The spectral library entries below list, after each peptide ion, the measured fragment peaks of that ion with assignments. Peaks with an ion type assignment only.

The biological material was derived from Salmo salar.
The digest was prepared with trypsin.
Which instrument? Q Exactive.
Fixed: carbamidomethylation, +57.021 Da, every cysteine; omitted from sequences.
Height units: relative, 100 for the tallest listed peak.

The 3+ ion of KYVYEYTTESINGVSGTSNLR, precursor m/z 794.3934
173.1286	4	internal-SI-CO
175.1189	8	y1
201.1232	8	internal-SI
231.0965	4	internal-TE
293.1109	2	internal-YE
391.2357	5	b3
489.2787	8	y4
554.2994	4	b4
590.3281	3	y5
647.3463	33	y6
683.3417	8	b5
716.3673	4	y7-H2O
717.3649	4	y7-NH3
734.3774	100	y7
833.4481	12	y8
846.4139	4	b6
890.4731	29	y9
947.4486	10	b7
987.4886	10	y10-NH3
1004.5085	25	y10
1048.4949	8	b8
1177.5393	8	b9
1246.5538	13	b10-H2O
1264.5747	8	b10
Confidence: secure

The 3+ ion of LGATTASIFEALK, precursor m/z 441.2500
260.1968	26	y2
304.1758	4	y5(2+)
325.1843	6	b4-H2O
331.2341	33	y3
348.1550	79	internal-FEA
390.2014	5	internal-IFE
426.2341	6	b5-H2O
460.2755	33	y4
607.3440	100	y5
720.4216	7	y6
807.4548	18	y7
Confidence: secure

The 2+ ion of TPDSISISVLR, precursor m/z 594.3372
171.1123	19	a2
175.1186	27	y1
199.1074	16	b2
213.0864	28	internal-PD
300.1186	15	internal-PDS
314.1345	15	b3
383.1538	12	b4-H2O
401.1661	10	b4
474.3042	20	y4
543.8087	6	y10(2+)
587.3906	19	y5
674.4184	100	y6
787.4995	24	y7
874.5364	54	y8
989.5641	56	y9
Confidence: secure